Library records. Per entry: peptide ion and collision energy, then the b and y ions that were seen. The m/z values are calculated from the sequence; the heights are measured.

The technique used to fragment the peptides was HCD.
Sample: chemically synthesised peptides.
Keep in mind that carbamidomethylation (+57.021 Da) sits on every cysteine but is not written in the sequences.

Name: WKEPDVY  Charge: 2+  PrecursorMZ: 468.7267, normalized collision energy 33
182.081	9999 y1
281.150	800 y2
315.182	1600 b2
328.656	600 b5++
444.224	2900 b3
493.229	1000 y4
622.272	100 y5
656.304	1999 b5
750.367	600 y6
755.372	1000 b6

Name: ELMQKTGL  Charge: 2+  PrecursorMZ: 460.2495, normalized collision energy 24
132.102	2400 y1
189.123	1800 y2
243.134	3701 b2
273.666	200 y5++
290.171	1300 y3
339.186	7597 y6++
374.174	300 b3
395.728	1100 y7++
418.266	8300 y4
546.325	9198 y5
677.365	9999 y6
731.376	400 b6
788.397	500 b7
790.449	400 y7

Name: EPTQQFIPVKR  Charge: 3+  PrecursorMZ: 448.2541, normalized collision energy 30
175.119	700 y1
250.171	3899 y4++
303.214	500 y2
306.713	500 y5++
380.247	300 y6++
402.282	600 y3
444.277	700 y7++
499.335	9999 y4
508.306	300 y8++
558.830	900 y9++
584.267	500 b5
607.356	100 y10++
612.419	700 y5
731.336	400 b6
759.488	700 y6
887.546	500 y7

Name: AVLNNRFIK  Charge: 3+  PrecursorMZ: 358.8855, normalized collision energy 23
147.113	800 y1
171.113	900 b2
260.197	100 y2
396.230	1200 y6++
452.772	9999 y7++
502.306	1800 y8++
677.409	300 y5
791.452	700 y6

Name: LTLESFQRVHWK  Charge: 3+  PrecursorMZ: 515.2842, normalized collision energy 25
215.139	1700 b2
333.192	300 y2
500.777	100 y7++
544.298	1000 b5
608.815	2199 y9++
665.357	9999 y10++
715.881	5497 y11++